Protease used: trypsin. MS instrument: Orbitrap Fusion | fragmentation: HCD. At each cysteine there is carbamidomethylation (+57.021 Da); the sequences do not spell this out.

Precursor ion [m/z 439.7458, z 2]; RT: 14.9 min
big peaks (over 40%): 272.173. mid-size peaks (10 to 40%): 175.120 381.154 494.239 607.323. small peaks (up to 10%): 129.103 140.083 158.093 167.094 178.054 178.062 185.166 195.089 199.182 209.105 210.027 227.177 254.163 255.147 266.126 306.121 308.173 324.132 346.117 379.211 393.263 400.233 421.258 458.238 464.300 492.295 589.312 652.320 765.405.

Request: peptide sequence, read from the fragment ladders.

Precursor (2+) at m/z 439.7458: neutral mass 877.477 Da.

Beginning at water plus a proton (19.018), read the y ions from the C-terminus:
y1 175.120: +156.102 = R
y2 272.173: +97.053 = P
y ion 458.238: +186.065 = a gap (could be W, or A + D, or E + G, in either order)
y ion 652.320: +194.082 = a gap (could be G + H, in either order)
y ion 765.405: +113.085 = L/I
From the final y ion to the full peptide (MH+): 113.08 = L/I

b ions read from the N-terminal end; the starting point is a proton (1.007):
b2 227.177: +226.170 = possibly L/I + L/I
b4 421.258: +194.081 = a gap (could be G + H, in either order)
b5 492.295: +71.037 = A
b6 607.323: +115.028 = D
From the final b ion to the whole peptide (MH+ minus water): 253.15 = a gap (could be P + R, in either order)

These steps get as far as LL[194.081 Da]ADPR, leaving the gaps open. Mass does not tell L from I, so L stands for either.

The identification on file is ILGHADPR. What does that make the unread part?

GH weighs 194.080, for the gap of 194.081.
The whole peptide comes to 877.477 Da, against 877.477 measured.

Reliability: 0.99
Ions assigned:
ion	m/z
y2	272.173
internal-GHAD	381.154
y1	175.120
b6	607.323
internal-HAD	324.132
y6	652.320
a2	199.182
internal-GH	195.089
y2-17	255.147
a4	393.263
internal-GH-28	167.094
b4	421.258
internal-GHA	266.126
y2-18	254.163
internal-LGH	308.173
b5	492.295
y7	765.405
b2	227.177
internal-LGHA	379.211
y1-17	158.093
internal-HA	209.105
b6-18	589.312
a5	464.300
y4	458.238